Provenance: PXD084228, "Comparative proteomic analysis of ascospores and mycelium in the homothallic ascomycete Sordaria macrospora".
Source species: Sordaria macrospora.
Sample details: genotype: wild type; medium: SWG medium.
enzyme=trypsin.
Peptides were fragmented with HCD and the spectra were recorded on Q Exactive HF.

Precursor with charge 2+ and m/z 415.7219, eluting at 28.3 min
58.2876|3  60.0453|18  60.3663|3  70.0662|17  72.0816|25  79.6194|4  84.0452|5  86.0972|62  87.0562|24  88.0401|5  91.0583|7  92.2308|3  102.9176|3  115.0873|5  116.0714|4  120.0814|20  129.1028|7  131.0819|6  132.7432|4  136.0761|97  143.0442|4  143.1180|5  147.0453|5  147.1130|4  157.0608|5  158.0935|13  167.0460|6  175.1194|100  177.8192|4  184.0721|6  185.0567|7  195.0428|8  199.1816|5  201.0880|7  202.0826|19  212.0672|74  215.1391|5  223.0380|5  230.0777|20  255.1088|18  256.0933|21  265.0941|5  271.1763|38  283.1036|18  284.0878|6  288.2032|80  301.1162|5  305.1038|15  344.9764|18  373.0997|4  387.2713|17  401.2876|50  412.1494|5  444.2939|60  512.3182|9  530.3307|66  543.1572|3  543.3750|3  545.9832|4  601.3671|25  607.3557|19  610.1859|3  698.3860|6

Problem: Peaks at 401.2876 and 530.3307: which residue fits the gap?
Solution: The separation is 129.0431, consistent with glutamate (E) at residue mass 129.0426.

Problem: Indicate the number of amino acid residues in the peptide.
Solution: 7 residues in total.

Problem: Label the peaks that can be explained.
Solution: 175.1194 (y1 +R), 288.2032 (y2 +L), 401.2876 (y3 +I), 530.3307 (y4 +E), 601.3671 (y5 +A), 143.0442 (b1 +(fo)-N), 230.0777 (b2 +S), 301.1162 (b3 +A), 158.0935 (y1-NH3), 271.1763 (y2-NH3), 512.3182 (y4-H2O), 212.0672 (b2-H2O), 283.1036 (b3-H2O), 284.0878 (b3-NH3), 412.1494 (b4-H2O), 202.0826 (a2), 201.0880 (internal AE), 60.0453 (imm. S), 84.0452 (imm. E-H2O), 86.0972 (imm. L/I), 87.0562 (imm. N)

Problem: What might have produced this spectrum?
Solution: (fo)-NSAEILR
Chance of being right: 0.85
Competing matches: other, probability 0.15

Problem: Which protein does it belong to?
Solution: Thioredoxin domain-containing protein (SMACR_07435, A0A8S8ZLW2), residues 160 to 166.